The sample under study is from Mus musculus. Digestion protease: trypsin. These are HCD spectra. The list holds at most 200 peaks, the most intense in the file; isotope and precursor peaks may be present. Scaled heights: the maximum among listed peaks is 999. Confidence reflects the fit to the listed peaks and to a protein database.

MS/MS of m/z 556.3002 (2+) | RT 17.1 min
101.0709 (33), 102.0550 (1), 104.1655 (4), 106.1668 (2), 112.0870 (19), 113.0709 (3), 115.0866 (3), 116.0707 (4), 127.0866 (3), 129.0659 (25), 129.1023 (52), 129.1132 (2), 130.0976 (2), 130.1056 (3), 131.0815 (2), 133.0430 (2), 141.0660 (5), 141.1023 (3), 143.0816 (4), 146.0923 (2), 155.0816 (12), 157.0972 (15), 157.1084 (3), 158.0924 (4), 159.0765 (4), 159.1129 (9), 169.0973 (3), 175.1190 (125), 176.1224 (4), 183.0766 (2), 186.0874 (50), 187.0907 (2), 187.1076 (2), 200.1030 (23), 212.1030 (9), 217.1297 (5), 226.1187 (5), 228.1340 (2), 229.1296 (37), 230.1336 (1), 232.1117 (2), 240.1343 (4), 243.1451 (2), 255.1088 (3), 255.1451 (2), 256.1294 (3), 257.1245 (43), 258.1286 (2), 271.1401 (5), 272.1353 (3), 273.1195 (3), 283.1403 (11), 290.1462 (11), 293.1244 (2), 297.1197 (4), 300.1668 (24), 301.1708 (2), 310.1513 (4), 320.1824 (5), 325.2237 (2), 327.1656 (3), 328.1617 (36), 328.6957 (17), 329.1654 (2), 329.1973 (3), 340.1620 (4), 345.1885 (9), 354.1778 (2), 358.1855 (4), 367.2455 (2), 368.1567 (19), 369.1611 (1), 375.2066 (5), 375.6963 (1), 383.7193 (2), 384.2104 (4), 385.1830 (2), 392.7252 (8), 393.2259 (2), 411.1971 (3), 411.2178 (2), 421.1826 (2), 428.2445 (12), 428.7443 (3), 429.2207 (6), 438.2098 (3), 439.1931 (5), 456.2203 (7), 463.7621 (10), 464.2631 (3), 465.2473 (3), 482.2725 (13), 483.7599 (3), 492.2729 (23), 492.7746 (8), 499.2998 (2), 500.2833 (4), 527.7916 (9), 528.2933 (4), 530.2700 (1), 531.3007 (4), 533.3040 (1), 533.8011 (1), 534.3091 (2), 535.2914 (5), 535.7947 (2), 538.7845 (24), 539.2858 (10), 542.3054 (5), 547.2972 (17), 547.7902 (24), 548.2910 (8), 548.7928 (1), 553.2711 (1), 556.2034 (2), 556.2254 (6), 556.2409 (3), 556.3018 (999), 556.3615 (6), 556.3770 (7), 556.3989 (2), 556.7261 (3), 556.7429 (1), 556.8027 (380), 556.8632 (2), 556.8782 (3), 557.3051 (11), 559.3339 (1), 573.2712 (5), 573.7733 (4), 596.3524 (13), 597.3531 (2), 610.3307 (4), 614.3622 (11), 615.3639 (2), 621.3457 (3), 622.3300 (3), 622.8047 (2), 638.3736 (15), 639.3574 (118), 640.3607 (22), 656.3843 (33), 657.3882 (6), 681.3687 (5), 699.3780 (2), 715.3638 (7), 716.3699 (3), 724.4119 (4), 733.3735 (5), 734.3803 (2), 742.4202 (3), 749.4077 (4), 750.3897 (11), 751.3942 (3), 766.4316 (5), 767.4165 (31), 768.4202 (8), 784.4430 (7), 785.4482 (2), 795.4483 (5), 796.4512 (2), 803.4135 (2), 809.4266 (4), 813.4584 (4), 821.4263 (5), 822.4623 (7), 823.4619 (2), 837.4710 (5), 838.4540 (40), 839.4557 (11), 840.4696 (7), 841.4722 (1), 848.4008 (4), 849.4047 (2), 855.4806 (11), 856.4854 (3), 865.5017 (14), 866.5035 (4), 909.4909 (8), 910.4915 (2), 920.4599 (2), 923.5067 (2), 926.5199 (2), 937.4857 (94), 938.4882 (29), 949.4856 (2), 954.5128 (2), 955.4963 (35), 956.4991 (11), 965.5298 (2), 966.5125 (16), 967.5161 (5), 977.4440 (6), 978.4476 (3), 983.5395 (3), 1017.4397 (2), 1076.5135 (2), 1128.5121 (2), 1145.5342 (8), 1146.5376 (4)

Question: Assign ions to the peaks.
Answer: y1 175.1190, y2 290.1462, y4 559.3339, y5 656.3843, y5++ 328.6957, y6 784.4430, y6++ 392.7252, y7 855.4806, y7++ 428.2445, y8 926.5199, y8++ 463.7621, y9 983.5395, y9++ 492.2729, y10++ 527.7916, b2 129.0659, b3 186.0874, b4 257.1245, b5 328.1617, b6 456.2203, b7 553.2711, b9 822.4623, b10 937.4857, y1-H2O 157.1084, y2-H2O 272.1353, y2-NH3 273.1195, y3-NH3 429.2207, y4-NH3 542.3054, y5-H2O 638.3736, y5-NH3 639.3574, y5-NH3++ 320.1824, y6-H2O 766.4316, y6-NH3 767.4165, y6-H2O++ 383.7193, y6-NH3++ 384.2104, y7-H2O 837.4710, y7-NH3 838.4540, y8-NH3 909.4909, y9-H2O 965.5298, y9-NH3 966.5125, y9-NH3++ 483.7599, b5-H2O 310.1513, b6-H2O 438.2098, b6-NH3 439.1931, b10-NH3 920.4599, a2 101.0709, a3 158.0924, a4 229.1296, a5 300.1668, prec-H2O++ 547.2972, prec-NH3++ 547.7902, prec++ 556.3018, internal AA-CO 115.0866, internal AA 143.0816, internal AQ 200.1030, internal QP 226.1187, internal AAQ 271.1401, internal PLR 367.2455, internal PLRD 482.2725, immonium R-NH3 112.0870, immonium R 129.1132, y1 isotope 176.1224, b3 isotope 187.0907, a4 isotope 230.1336, b4 isotope 258.1286, a5 isotope 301.1708, b5 isotope 329.1654, y5++ isotope 329.1973, y6++ isotope 393.2259, y7++ isotope 428.7443, y8++ isotope 464.2631, y9++ isotope 492.7746, y10++ isotope 528.2933, prec-NH3++ isotope 548.2910, prec-NH3++ 2nd isotope 548.7928, y5-NH3 isotope 640.3607, y5 isotope 657.3882, y6-NH3 isotope 768.4202, y6 isotope 785.4482, b9 isotope 823.4619, y7-NH3 isotope 839.4557, y7 isotope 856.4854, y8-NH3 isotope 910.4915, b10 isotope 938.4882, y9-NH3 isotope 967.5161

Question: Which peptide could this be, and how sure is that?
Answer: GAGAAQPLRDR (prob. 99%)

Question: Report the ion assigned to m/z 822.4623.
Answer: m/z 822.4623 is due to b9, that is, the first 9 residues (GAGAAQPLR), charge 1+.

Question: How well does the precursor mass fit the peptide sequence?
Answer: Referenced to the computed m/z of 556.3020, the error is -3.2 ppm.

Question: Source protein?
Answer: Apolipoprotein E (Apoe, P08226), residues 206 to 216.

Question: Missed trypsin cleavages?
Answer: Count: 1. Location: after R9.